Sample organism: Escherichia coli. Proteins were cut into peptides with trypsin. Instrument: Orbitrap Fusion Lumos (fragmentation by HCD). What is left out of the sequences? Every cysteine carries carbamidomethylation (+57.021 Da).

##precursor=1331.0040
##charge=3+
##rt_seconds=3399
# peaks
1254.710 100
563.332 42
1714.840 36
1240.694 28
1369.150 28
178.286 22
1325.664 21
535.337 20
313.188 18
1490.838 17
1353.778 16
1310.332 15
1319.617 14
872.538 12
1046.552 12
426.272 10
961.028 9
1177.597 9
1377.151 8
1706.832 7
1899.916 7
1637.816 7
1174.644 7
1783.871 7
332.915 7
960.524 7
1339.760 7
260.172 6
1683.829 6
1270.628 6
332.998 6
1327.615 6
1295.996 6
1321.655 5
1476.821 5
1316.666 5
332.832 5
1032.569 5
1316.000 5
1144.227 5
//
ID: AIQLHPLVCAAYNADFDGDQMAVHVPLTLE[+14.0157]AQLEAR [less likely, 15%]; alternatively AIQLHPLVCAAYNADFDGDQMAVHVPLTLEAQLE[+14.0157]AR [less likely, 15%]; alternatively AIQLHPLVCAAYNADFDGDQMAVHVPLTLEAQLEAR[+14.0157] [less likely, 10%]
Same sequence; the site is what is uncertain.
Matched peaks (first sequence):
b3	313.19
b4	426.27
a5	535.34
b5	563.33
b8	872.54
y17(2+)	960.52
y17(2+) 13C	961.03
b9	1032.57
y19(2+)	1046.55
b11	1174.64
y21(2+)	1177.60
y11	1254.71
y23(2+)	1270.63
b24(2+)	1319.62
y12	1353.78
b25(2+)	1369.15
y13	1490.84
b15	1637.82
y31(2+)	1714.84
b17	1899.92